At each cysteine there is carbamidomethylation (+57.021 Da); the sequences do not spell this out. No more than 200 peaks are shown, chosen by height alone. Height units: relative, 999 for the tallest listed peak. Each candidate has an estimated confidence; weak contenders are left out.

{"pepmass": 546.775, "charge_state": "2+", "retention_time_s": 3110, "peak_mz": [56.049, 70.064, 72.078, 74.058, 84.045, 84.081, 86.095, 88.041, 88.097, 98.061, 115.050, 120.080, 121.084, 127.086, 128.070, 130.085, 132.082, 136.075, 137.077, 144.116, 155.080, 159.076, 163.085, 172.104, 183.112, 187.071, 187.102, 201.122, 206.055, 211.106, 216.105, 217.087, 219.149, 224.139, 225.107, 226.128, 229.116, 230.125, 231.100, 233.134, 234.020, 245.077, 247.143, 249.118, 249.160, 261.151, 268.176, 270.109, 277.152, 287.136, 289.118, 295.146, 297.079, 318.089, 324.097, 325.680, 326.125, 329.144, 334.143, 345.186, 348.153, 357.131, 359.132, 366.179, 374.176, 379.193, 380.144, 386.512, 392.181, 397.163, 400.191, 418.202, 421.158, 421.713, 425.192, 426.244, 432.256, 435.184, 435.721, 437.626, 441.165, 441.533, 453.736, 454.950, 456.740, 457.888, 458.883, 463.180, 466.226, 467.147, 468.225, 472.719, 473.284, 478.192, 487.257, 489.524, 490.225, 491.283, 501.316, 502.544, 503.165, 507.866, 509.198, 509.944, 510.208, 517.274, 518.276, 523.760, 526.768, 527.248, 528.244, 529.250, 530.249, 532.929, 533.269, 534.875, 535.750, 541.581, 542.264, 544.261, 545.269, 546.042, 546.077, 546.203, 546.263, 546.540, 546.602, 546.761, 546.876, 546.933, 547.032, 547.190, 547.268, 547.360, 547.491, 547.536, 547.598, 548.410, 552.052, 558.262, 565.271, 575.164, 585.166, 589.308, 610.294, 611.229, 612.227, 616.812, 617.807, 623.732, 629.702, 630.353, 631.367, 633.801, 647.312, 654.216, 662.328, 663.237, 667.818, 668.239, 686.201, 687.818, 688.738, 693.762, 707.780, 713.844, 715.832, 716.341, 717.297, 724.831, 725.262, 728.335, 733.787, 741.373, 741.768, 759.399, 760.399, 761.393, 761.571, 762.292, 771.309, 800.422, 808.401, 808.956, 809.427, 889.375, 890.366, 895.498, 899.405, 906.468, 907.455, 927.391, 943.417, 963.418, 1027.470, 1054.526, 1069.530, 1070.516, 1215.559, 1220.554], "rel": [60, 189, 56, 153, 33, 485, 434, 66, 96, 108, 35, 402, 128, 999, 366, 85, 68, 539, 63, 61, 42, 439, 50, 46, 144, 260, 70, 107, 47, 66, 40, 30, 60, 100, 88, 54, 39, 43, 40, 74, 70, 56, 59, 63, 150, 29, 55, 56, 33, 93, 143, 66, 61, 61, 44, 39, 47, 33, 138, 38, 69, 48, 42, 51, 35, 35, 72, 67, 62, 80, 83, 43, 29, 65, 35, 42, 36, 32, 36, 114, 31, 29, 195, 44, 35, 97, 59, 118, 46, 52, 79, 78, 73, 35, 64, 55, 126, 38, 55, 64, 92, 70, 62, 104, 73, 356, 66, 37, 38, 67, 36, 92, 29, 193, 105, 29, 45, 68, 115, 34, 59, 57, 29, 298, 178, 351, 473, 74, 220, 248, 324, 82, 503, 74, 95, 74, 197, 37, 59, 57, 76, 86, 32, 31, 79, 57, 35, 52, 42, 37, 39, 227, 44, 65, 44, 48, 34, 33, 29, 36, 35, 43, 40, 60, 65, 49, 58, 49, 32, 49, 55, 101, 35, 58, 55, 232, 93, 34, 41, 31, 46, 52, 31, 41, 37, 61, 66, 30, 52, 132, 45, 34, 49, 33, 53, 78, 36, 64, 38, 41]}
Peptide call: DAFEIVNER - strong, 90%
Modifications: none
Chemical formula: C47H73N13O17
Theoretical neutral mass: 1091.5247 Da
Intensity explained: 19%
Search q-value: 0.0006
Protein's organism: Haloferax mediterranei
Measured neutral mass: 1091.535 Da
Stretches of unproven order: D1-A2, N7-R9
Fragment matches: 159.076 = a2+; 86.095 = Imm-L/I; 120.080 = Imm-F; 517.274 = y4+; 187.071 = b2+; 759.399 = y6+; 630.353 = y5+; 453.736 = y7++; 334.143 = b3+; 906.468 = y7+; 463.180 = b4+; 287.136 = y2-NH3+; 760.399 = y6+ M+1; 400.191 = y3-H2O+; 348.153 = int(AFE); 518.276 = y4+ M+1; 558.262 = b5-H2O+; 72.078 = Imm-V; 418.202 = y3+; 84.045 = Imm-E-H2O; 435.184 = a4+

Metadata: The sample comes from Haloferax mediterranei ATCC 33500. Proteins were proteolysed with trypsin. The fragments were produced by CID.